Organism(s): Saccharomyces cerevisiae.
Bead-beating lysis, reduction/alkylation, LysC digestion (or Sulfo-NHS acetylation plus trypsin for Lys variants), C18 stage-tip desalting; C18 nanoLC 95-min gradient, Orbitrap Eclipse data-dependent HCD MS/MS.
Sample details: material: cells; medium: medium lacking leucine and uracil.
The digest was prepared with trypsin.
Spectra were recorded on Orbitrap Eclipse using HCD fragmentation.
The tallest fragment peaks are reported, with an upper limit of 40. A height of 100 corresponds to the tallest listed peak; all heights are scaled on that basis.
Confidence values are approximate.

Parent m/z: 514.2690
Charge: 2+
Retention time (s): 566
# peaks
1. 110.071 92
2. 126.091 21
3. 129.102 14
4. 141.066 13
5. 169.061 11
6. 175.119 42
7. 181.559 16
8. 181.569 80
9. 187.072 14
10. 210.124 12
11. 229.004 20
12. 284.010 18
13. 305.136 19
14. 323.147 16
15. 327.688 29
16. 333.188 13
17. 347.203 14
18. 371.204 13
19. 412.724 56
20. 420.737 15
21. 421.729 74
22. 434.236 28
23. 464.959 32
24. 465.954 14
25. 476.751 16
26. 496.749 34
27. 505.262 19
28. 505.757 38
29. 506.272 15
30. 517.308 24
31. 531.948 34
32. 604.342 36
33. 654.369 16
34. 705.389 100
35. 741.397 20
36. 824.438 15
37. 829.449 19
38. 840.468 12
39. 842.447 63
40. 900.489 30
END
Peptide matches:
#1 GQHTK[Acetyl]TTGR | 99%
Molecular formula: C41H70N16O15
Mass error: +2.7 ppm
Share of listed intensity explained: 56%
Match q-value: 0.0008
Neutral mass: 1026.523 Da
Residues the ladder does not order: G1-Q2, T7-G8
Marked peaks: 110.071 is immonium H, 126.091 is immonium K(ac)-NH3, 169.061 is b2-NH3, 175.119 is y1, 305.136 is b3-H2O, 323.147 is b3, 333.188 is y3, 412.724 is y7-H2O²⁺, 421.729 is y7²⁺, 434.236 is y4, 476.751 is y8-H2O²⁺, 505.262 is parent-H2O²⁺, 505.757 is parent-NH3²⁺, 604.342 is y5, 705.389 is y6, 824.438 is y7-H2O, 842.447 is y7